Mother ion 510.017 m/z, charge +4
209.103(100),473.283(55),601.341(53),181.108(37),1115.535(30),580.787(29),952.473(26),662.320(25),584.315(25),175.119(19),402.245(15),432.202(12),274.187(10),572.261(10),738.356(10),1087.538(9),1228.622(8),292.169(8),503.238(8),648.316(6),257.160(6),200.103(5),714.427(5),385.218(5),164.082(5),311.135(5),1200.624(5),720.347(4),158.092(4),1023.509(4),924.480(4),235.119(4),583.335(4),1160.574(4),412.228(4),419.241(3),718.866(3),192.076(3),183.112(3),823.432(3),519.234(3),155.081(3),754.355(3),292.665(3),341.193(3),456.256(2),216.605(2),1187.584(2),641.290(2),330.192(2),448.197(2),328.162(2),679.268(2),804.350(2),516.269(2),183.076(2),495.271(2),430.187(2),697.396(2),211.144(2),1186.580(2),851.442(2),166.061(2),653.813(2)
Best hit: HAPLT(fo)PKEEEYLQAQVR, probability 0.65; HAPLTPK(fo)EEEYLQAQVR, probability 0.15; anything else, probability 0.20
Neutral mass: 2036.039 Da
Matched peaks (best match): y1 175.119, y2 274.187, y3 402.245, y4 473.283, y5 601.341, y6 714.427, b2 209.103, b4 419.241, b9^2+ 516.269, b10 1160.574, b10^2+ 580.787, b11^2+ 662.320, b12^2+ 718.866, y1-NH3 158.092, y2-NH3 257.160, y3-NH3 385.218, y4-NH3 456.256, y5-NH3 584.315, y5-NH3^2+ 292.665, y6-NH3 697.396, b10-NH3^2+ 572.261, b11-NH3^2+ 653.813, a2 181.108, int. QA 200.103, int. PL 211.144, int. QAQ 328.162

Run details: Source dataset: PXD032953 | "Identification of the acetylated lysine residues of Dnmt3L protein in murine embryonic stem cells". Biological source: Mus musculus. Conditions of this sample: strain: embryonic stem cells; material: FLAG immunoprecipitate, gel band near 50 kDa; extract: anti-FLAG immunoprecipitation, in-gel trypsin/LysC digest. Cleavage enzyme: trypsin. Instrument = Q Exactive.